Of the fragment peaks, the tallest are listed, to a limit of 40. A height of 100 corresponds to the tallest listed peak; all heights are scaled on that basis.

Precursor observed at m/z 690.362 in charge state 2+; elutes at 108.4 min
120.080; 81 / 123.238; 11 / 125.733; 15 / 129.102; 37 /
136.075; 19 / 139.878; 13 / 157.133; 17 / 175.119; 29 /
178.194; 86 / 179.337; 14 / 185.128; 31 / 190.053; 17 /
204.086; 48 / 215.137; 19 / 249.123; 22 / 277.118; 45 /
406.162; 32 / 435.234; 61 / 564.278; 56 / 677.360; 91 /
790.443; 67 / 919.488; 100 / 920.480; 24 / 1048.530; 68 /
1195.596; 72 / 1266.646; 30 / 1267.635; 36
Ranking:
1. IAFEEIIEPYR - 99%
Formula: C65H98N14O19; Theoretical neutral mass: 1378.7133 Da; Explained intensity: 69%; Protein's organism: Homo sapiens; Neutral mass: 1378.709 Da; Peptide ends: one end was not made by the enzyme; Residues whose order the peaks leave open: I1-A2, P9-Y10
Fragment assignments:
mz,ion
120.080,imm F
136.075,imm Y
157.133,a2
175.119,y1
185.128,b2
249.123,int. FE-CO
277.118,int. FE
406.162,int. FEE
435.234,y3
564.278,y4
677.360,y5
790.443,y6
919.488,y7
1048.530,y8
1195.596,y9

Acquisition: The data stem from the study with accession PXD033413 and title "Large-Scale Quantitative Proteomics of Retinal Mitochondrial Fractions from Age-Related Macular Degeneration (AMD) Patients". Source organism: Homo sapiens. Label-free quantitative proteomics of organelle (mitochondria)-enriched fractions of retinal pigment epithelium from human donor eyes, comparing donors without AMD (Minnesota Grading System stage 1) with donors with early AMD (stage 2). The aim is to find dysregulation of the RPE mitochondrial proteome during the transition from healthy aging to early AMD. Sample conditions: material: retinal pigment epithelium, organelle-enriched fraction; clinical group: early AMD (Minnesota Grading System stage 2). Digestion enzyme: trypsin. Spectrometer: Orbitrap Fusion Lumos.